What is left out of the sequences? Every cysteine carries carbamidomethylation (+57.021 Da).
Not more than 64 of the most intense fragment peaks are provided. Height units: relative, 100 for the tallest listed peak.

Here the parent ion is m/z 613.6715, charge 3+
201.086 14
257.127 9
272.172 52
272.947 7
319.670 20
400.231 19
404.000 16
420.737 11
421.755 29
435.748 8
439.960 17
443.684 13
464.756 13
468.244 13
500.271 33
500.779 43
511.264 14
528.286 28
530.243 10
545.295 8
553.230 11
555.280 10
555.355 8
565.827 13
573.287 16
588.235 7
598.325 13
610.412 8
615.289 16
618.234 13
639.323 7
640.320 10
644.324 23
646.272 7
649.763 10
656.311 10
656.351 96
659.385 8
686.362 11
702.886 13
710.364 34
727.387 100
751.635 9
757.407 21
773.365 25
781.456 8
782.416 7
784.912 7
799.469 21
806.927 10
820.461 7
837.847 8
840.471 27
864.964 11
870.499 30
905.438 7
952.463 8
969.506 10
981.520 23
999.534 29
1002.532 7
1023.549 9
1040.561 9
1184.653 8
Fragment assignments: 272.172 y2 +PR, 400.231 y3 +Q, 528.286 y4 +Q, 656.351 y5 +Q, 727.387 y6 +A, 840.471 y7 +I, 420.737 y7++, 969.506 y8 +E, 1040.561 y9 +A, 806.927 y14++, 686.362 b6, 799.469 b7 +I, 870.499 b8 +A, 435.748 b8++, 999.534 b9 +E, 500.271 b9++, 511.264 y4-NH3, 639.323 y5-NH3, 710.364 y6-NH3, 781.456 b7-H2O, 782.416 b7-NH3, 981.520 b9-H2O, 201.086 int(AE)
First choice: IIKDDTIAEIAQQQPR, probability 0.99
Modified residues: none
Formula: C79H135N23O27
Monoisotopic mass: 1837.9898 Da
Error: +1.6 ppm
Share of listed intensity explained: 53%
Cleavages seen: 10 of 15
Source protein: Ribonuclease D (rnd, Q57DZ9)

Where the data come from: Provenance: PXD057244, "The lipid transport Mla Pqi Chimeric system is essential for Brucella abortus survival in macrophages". Sample organism: Brucella abortus. Experimental condition: material: cell lysate; extract: Strep-tag affinity pull-down of MpcA (MagStrep XT beads). Digestion protease: trypsin. The measurements were made on timsTOF Pro.